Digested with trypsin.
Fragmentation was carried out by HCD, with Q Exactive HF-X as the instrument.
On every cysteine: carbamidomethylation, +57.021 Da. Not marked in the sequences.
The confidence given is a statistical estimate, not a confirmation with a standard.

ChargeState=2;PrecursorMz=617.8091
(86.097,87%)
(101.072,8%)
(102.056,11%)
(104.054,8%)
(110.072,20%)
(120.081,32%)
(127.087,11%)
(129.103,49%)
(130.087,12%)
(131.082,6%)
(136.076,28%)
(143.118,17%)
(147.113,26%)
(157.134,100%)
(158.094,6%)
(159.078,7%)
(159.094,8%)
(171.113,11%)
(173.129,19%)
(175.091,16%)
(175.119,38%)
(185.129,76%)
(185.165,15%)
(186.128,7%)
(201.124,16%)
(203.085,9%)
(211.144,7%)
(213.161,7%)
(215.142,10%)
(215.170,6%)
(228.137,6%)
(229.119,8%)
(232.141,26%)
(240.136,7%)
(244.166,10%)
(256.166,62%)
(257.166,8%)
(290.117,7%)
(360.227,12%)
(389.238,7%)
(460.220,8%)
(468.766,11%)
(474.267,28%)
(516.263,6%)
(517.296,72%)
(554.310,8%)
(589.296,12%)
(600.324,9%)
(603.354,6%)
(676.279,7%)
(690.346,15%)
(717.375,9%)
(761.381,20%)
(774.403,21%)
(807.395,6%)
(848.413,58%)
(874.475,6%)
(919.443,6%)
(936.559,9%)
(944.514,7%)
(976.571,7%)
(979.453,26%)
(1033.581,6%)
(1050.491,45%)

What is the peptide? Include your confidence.
AIAMSATDGLQ(+0.98)R (fairly confident)

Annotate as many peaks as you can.
86.097,immonium L/I
104.054,immonium M
131.082,internal SA-CO
143.118,internal GL-CO
157.134,a2
158.094,y1-NH3
159.078,internal SA
171.113,internal GL
175.091,internal AM-CO
175.119,y1
185.129,b2
203.085,internal AM
256.166,b3
290.117,internal AMS
474.267,y4
589.296,y5
690.346,y6
761.381,y7
848.413,y8
979.453,y9
1050.491,y10

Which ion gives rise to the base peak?
m/z 157.134 is identified as a2, representing the first 2 residues (AI), charge 1+, minus CO.